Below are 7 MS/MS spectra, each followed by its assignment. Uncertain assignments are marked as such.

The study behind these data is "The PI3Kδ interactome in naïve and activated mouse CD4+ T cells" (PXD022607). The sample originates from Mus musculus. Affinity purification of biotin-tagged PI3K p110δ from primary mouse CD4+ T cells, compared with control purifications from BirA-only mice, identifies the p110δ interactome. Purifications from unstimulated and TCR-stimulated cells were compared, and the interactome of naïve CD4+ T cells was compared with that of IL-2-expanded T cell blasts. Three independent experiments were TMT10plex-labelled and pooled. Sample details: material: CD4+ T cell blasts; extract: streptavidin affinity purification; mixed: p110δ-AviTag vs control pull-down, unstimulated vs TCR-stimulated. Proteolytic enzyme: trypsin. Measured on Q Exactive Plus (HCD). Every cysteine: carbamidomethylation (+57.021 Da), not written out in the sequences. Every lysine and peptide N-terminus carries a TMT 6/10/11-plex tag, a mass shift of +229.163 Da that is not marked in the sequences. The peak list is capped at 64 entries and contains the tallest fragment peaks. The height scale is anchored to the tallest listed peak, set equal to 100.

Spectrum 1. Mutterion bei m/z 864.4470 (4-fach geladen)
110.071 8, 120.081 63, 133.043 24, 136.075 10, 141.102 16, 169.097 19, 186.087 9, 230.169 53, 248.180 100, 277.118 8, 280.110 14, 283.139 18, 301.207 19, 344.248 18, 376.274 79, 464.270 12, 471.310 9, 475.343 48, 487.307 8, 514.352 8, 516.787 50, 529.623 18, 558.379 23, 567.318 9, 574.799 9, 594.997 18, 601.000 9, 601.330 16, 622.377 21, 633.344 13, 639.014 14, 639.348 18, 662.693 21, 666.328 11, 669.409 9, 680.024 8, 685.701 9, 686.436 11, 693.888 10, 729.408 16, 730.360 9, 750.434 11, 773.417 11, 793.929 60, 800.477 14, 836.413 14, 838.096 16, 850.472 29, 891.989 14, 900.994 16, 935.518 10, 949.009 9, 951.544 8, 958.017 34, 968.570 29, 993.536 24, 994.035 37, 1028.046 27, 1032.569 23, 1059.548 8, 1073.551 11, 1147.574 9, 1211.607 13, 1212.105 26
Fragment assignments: none made
Candidate: no confident match

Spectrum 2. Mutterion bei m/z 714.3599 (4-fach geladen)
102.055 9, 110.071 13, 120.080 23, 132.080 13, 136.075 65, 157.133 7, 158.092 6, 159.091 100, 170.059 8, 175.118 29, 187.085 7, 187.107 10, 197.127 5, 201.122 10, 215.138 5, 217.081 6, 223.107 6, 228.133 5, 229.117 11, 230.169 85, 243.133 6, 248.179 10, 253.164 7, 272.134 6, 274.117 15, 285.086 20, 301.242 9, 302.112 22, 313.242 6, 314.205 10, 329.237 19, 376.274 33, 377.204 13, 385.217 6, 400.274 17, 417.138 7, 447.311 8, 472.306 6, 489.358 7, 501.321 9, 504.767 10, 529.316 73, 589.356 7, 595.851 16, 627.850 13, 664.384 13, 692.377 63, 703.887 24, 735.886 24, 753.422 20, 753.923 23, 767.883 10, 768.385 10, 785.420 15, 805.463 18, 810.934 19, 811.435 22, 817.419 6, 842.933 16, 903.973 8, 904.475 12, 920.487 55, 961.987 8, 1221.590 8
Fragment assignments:
175.12  y1
767.88  y12(2+)
817.42  y13(2+)
329.24  b1
400.27  b2
529.32  b3
692.38  b4
805.46  b5
920.49  b6
1221.59  b8
158.09  y1-17
735.89  y12-64(2+)
785.42  y13-64(2+)
301.24  a1
501.32  a3
664.38  a4
187.11  internal VS
201.12  internal LD-28
215.14  internal EL-28
217.08  internal SE
229.12  internal LD
243.13  internal EL
274.12  internal DW-28
302.11  internal DW
417.14  internal DWD
102.06  E immonium
136.08  Y immonium
159.09  W immonium
230.17  intact tag
768.39  y12(2+) isotope
Candidate: VAEYLDWDVSELRPILQEM(ox)M(ox)R, 0.90
Explained intensity: 64%
Cleavages seen: 9 of 20
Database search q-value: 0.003
Protein: Diacylglycerol kinase alpha (Dgka, O88673)
Order not fixed by the main ion series: W7-D8, S10-M20

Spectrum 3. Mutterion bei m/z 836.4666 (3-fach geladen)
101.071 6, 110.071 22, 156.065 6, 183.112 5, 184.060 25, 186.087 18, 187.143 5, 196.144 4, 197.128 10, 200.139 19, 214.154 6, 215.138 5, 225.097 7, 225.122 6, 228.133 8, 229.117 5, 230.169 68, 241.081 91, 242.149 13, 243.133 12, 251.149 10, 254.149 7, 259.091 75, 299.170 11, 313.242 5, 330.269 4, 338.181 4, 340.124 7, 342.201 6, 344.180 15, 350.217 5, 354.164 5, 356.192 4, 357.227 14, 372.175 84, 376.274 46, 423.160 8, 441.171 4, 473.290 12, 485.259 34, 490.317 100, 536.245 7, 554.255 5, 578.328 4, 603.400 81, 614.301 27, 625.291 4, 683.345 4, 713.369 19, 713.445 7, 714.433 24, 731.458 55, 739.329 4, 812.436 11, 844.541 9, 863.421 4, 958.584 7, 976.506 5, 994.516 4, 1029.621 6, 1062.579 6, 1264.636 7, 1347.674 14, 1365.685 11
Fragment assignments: none made
Candidate: unidentified

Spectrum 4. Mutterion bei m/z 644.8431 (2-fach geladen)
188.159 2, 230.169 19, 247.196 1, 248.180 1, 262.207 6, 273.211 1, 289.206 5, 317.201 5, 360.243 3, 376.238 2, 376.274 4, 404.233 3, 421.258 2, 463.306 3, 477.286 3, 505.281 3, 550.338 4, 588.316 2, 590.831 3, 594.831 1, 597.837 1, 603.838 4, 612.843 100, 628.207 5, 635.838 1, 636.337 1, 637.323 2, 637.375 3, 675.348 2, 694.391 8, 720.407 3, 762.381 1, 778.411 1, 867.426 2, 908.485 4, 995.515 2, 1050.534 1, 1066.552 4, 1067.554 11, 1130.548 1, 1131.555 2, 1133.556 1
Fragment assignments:
376.27  y1
463.31  y2
550.34  y3
637.38  y4
317.20  b1
404.23  b2
505.28  b3
720.41  y5-64
908.49  y7-64
588.32  b4-64
675.35  b5-64
762.38  b6-64
289.21  a1
376.24  a2
477.29  a3
612.84  parent-64(2+)
635.84  parent-18(2+)
230.17  intact tag
636.34  parent-18(2+) isotope
Candidate: SSTM(ox)SSSK, 0.95
Explained intensity: 72%
Cleavages seen: 7 of 7
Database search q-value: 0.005
Protein: ESF1 homolog (Esf1, Q3V1V3)
Order not fixed by the main ion series: none

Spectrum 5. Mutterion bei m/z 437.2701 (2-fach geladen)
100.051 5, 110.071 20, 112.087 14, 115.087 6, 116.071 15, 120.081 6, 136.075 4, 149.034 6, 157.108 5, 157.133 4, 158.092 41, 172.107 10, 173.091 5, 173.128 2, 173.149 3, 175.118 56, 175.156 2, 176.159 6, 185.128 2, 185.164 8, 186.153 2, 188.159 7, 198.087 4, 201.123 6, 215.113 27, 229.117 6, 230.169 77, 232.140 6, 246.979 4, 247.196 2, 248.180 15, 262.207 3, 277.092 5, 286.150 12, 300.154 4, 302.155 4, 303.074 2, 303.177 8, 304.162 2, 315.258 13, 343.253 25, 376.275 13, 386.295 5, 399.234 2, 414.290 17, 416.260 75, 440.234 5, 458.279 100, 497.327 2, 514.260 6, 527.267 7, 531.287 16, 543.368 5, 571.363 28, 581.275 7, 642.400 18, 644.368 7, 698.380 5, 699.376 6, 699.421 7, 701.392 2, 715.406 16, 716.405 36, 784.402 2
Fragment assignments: none made
Candidate: no peptide assigned

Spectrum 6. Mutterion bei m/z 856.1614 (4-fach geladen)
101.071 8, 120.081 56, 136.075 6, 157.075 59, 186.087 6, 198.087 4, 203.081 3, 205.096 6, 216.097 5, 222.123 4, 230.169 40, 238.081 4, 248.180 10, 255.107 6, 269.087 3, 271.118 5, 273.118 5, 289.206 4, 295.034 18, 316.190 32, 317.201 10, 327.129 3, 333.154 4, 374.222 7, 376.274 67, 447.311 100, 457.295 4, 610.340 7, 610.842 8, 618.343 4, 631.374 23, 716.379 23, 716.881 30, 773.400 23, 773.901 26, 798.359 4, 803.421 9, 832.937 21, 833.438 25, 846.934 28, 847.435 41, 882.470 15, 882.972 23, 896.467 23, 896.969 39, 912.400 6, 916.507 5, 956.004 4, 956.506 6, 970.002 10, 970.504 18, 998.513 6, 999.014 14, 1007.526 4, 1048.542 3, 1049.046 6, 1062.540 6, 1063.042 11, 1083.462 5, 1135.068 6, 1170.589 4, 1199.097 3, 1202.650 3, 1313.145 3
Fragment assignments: none made
Candidate: no peptide assigned

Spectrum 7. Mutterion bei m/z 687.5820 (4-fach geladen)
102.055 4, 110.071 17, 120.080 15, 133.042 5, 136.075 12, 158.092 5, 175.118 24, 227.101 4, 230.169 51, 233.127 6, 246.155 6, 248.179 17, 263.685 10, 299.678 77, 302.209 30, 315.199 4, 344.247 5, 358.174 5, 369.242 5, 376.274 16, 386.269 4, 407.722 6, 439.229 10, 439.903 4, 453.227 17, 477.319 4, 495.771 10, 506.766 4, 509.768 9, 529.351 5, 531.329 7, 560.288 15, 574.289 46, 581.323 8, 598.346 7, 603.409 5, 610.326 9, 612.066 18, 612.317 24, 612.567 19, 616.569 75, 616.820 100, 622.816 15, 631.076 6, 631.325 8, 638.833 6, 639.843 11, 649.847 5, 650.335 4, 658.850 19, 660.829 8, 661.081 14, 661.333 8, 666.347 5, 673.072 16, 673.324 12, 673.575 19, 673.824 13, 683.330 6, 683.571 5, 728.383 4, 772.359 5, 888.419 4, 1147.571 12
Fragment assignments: none made
Candidate: not identified